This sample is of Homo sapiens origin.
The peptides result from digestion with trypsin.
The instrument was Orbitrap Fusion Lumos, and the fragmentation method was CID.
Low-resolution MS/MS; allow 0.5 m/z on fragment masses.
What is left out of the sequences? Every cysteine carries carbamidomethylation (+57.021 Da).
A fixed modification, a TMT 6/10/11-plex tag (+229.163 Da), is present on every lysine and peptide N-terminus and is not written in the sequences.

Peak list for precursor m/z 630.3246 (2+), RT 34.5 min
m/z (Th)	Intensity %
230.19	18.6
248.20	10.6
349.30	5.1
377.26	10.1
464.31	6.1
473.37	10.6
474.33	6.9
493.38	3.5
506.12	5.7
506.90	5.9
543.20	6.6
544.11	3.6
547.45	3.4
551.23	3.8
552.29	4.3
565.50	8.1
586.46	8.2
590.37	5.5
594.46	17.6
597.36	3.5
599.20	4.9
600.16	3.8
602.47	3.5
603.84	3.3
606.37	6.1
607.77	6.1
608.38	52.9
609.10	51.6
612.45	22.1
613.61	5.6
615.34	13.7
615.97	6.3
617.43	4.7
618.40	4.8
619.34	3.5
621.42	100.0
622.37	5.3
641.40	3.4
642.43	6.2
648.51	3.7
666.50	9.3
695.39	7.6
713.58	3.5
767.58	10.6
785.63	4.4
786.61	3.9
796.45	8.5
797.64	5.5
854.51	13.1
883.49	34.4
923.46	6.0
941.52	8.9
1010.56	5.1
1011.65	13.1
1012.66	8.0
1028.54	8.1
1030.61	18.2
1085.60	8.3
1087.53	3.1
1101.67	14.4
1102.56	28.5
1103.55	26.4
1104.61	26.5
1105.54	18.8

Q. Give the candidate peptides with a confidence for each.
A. FSTTTSSSGR
ID confidence: firm, 99%

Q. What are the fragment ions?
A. [(349.30, "a1+"), (377.26, "b1+"), (464.31, "b2+"), (493.38, "y5+"), (547.45, "b3-H2O+"), (565.50, "b3+"), (594.46, "y6+"), (621.42, "parent-H2O++"), (648.51, "b4-H2O+"), (666.50, "b4+"), (695.39, "y7+"), (767.58, "b5+"), (796.45, "y8+"), (797.64, "y8+ isotope"), (854.51, "b6+"), (883.49, "y9+"), (923.46, "b7-H2O+"), (941.52, "b7+"), (1010.56, "b8-H2O+"), (1028.54, "b8+"), (1085.60, "b9+")]

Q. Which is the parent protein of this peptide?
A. Protein AF-17 (MLLT6, P55198), residues 409 to 418.

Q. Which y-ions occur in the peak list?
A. y5, y6, y7, y8 and y9.